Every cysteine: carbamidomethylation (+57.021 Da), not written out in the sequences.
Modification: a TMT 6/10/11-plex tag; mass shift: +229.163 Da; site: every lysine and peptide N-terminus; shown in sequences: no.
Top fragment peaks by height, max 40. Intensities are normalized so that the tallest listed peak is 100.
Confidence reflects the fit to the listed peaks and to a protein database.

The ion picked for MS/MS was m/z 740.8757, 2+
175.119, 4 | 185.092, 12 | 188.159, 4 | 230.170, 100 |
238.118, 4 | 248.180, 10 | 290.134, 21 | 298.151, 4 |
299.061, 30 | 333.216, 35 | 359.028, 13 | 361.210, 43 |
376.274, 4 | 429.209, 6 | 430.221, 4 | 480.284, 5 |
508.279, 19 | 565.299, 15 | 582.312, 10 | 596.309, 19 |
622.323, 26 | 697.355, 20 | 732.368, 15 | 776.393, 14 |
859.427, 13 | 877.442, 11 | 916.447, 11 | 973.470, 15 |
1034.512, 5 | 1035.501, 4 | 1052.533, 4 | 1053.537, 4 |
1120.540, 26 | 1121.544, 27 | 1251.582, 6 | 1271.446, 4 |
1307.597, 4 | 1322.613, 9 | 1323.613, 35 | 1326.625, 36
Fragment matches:
290.134: y(3)
859.427: y(9)
430.221: y(9) 2+
916.447: y(10)
973.470: y(11)
1120.540: y(12)
361.210: b(1)
508.279: b(2)
565.299: b(3)
622.323: b(4)
776.393: b(6)
877.442: b(7)
1035.501: b(9)
596.309: b(10) 2+
429.209: y(4)-NH3
333.216: a(1)
480.284: a(2)
732.368: parent-NH3 2+
185.092: internal PS
230.170: whole tag
1121.544: y(12) isotope
ID: MFGGPGTASRPSS (confident)
Monoisotopic mass: 1479.7343 Da
Backbone bonds with an ion: 8 of 12
Organism: Homo sapiens

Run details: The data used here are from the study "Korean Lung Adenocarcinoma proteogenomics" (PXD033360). Sampled organism(s): Homo sapiens. Sample details: material: lung tissue; clinical group: never-smoker lung adenocarcinoma without EGFR or ALK alteration; extract: tryptic peptides, high-pH reversed-phase fraction, global proteome; fraction: 10. The protease here was trypsin. MS/MS on Q Exactive, fragmentation by HCD.